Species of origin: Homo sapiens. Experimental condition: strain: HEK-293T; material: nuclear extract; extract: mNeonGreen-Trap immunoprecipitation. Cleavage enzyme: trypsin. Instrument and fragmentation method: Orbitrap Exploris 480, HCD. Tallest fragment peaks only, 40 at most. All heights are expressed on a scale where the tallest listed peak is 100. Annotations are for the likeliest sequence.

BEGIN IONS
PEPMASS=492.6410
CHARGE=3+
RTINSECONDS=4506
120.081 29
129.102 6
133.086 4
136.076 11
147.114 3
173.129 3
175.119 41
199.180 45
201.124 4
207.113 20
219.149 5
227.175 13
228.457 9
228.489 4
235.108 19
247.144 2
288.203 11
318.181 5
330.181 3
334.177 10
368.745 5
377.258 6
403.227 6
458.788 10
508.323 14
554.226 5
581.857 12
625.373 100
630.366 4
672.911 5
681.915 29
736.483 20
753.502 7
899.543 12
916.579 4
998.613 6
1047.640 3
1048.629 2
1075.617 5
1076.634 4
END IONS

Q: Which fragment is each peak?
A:
120.081  F immonium
136.076  Y immonium
173.129  int. LS-CO
175.119  y1
199.180  a2
201.124  int. LS
207.113  int. SF-CO
219.149  int. FV-CO
227.175  b2
235.108  int. SF
247.144  int. FV
334.177  int. SFV
368.745  y6-NH3 2+
377.258  y6 2+
458.788  y7 2+
508.323  y8 2+
581.857  y9 2+
625.373  y10 2+
672.911  y11-H2O 2+
681.915  y11 2+
736.483  y6-NH3
753.502  y6
899.543  y7-NH3
916.579  y7
998.613  y8-NH3

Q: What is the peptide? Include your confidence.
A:
- ILSFVYPIRLVR	99%

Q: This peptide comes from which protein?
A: Long-chain fatty acid transport protein 4 (SLC27A4, Q6P1M0), residues 409 to 420.